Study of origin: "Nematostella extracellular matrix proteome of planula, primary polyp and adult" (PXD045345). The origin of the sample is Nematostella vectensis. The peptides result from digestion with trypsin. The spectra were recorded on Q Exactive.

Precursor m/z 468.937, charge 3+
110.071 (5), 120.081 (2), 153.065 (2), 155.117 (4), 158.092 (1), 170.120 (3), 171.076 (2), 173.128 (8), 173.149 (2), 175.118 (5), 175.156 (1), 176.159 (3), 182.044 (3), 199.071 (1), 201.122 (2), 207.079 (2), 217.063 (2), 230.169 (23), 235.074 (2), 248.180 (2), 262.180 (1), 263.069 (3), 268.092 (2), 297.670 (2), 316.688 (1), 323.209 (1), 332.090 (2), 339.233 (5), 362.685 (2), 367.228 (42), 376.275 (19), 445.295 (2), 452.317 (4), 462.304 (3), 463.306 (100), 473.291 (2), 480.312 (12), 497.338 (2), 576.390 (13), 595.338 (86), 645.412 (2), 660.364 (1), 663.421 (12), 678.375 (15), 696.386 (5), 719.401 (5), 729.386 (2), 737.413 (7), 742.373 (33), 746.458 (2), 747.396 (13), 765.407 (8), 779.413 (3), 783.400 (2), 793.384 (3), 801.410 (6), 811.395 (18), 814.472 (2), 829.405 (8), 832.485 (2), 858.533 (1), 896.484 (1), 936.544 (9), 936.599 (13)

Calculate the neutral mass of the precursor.
Mass (neutral) 1403.789 Da, computed as (m/z − 1.00728) × 3.

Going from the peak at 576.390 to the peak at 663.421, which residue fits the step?
The residue matching the gap of 87.031 is serine (S), residue mass 87.032.

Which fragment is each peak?
110.071 Imm-H | 173.128 SI-CO internal | 201.122 SI internal | 207.079 M(ox)S-CO internal | 217.063 M(ox)S-H2O internal | 230.169 whole tag | 235.074 M(ox)S internal | 263.069 DM(ox) internal | 323.209 y(4)-H2O++ | 339.233 a(1) | 362.685 b(4)-H2O++ | 367.228 b(1) | 376.275 y(1) | 445.295 y(2)-H2O | 452.317 a(2) | 462.304 b(2)-H2O | 463.306 y(2) | 480.312 b(2) | 576.390 y(3) | 595.338 b(3) | 645.412 y(4)-H2O | 663.421 y(4) | 678.375 b(4)-CH4SO | 742.373 b(4) | 746.458 y(5)-CH4SO | 765.407 b(5)-CH4SO | 801.410 a(5) | 811.395 b(5)-H2O | 829.405 b(5)

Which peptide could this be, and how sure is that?
- (tmt)-HIDM(ox)SISK(tmt) (confidence 0.99)